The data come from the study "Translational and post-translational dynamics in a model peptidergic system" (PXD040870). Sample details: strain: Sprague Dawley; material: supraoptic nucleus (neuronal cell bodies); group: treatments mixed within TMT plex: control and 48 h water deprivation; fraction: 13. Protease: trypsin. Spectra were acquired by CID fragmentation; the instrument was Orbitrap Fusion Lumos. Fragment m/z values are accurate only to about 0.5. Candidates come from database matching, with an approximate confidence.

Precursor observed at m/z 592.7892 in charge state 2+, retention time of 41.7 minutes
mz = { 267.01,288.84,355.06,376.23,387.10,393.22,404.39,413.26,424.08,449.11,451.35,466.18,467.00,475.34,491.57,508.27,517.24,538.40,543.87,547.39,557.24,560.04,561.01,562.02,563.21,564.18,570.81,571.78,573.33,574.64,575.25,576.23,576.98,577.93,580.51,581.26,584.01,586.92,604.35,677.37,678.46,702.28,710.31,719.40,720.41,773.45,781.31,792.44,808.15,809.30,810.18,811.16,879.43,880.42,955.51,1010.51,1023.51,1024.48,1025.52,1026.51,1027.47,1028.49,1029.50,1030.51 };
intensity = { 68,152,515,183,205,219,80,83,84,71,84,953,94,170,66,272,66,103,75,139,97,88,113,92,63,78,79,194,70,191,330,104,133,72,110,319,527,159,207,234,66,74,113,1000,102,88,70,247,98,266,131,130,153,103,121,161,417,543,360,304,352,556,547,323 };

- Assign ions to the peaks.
  b1 376.23
y3-NH3 449.11
y3 466.18
y3 isotope 467.00
b2 475.34
y4-NH3 564.18
y4 581.26
precursor-H2O++ 584.01
b3 604.35
y5 710.31
b4 719.40
b4 isotope 720.41
y6 809.30
y6 isotope 810.18
b5 879.43
b5 isotope 880.42
b6 1010.51

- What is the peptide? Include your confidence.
  [+304.2071]-AVEDC[+57.0215]MR
Conf.: 99%
Other possibilities: none close

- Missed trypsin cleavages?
  Zero.

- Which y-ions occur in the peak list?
  y3, y4, y5 and y6.

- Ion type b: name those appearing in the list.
  b1, b2, b3, b4, b5 and b6.